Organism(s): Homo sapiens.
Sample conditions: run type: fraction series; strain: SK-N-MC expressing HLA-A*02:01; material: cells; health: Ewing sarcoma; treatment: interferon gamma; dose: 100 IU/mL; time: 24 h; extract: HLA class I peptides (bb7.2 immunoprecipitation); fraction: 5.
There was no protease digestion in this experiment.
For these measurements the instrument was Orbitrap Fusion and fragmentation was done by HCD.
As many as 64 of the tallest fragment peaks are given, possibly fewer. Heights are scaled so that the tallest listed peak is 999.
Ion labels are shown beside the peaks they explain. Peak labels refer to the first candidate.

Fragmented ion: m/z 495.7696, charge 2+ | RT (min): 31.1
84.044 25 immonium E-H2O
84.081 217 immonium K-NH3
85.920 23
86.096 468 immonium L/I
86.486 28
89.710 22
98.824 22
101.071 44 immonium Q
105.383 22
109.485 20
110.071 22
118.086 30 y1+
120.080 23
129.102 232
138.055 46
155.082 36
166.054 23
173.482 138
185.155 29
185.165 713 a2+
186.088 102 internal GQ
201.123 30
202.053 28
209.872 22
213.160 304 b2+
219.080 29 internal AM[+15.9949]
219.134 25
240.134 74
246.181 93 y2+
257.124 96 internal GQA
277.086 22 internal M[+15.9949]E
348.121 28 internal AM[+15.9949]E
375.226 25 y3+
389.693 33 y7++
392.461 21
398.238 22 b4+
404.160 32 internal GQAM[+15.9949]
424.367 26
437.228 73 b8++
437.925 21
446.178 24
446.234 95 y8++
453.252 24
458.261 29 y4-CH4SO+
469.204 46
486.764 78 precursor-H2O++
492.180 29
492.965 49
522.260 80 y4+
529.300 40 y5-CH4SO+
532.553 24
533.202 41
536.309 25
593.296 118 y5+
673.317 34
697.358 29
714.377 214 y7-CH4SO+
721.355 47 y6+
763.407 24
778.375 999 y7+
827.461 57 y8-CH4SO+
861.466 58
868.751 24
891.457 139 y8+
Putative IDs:
#1 VLGQAM[+15.9949]EKV (very strong)
Precursor mass error: +3.1 ppm
Backbone bonds with an ion: 8 of 8
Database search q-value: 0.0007
Protein: Lanosterol 14-alpha demethylase (CYP51A1, Q16850)
Measured neutral mass: 989.525 Da